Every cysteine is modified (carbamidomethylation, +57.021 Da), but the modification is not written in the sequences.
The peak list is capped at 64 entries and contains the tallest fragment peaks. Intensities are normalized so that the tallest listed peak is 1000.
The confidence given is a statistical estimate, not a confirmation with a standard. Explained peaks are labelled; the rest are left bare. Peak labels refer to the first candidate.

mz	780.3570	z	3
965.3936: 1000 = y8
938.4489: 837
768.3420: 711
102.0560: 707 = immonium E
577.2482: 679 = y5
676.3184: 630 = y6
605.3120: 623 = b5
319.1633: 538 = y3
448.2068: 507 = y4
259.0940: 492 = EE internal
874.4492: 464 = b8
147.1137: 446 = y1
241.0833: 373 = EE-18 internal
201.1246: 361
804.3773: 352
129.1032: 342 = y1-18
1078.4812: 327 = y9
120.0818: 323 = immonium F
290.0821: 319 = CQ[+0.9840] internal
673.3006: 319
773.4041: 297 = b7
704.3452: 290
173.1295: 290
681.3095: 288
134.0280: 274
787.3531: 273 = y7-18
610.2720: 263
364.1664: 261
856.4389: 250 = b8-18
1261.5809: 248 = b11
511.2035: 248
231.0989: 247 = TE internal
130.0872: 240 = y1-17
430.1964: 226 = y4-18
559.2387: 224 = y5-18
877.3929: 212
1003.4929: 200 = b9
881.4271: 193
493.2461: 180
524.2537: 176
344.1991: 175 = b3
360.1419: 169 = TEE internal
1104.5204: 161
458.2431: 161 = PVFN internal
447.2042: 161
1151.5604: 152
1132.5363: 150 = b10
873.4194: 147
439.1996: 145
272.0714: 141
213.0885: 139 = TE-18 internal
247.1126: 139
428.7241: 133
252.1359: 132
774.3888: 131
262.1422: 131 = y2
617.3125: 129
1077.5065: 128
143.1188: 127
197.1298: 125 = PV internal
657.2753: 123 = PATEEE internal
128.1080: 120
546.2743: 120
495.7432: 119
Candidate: FPVFNPATEEELCQ[+0.9840]VEEGDK
Probability correct: 95%
Theoretical neutral mass: 2338.0311 Da
Error: +7.7 ppm
Intensity explained: 60%
Bond coverage: 14 of 19
Source protein: Aldehyde dehydrogenase 1A1 (ALDH1A1, P00352)
Observed mass: 2338.049 Da
Order not shown by the fragments: F1-V3, F4-N5, P6-A7, C13-Q14
Further peaks fit a co-eluting peptide: VTPGSTCAVFGLGGVGLSAVM[+15.9949]GCK (3+), giving b2 201.12, y3 364.17, y4 511.20, y5 610.27, y6 681.31, y7 768.34, b9 873.42, y8 881.43, y9 938.45, b11 1077.51, y12 1151.56

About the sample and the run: The material is from Homo sapiens. Conditions of this sample: method: Q Exactive, LC-MS/MS. The proteins had been digested by trypsin. Fragmentation technique: HCD.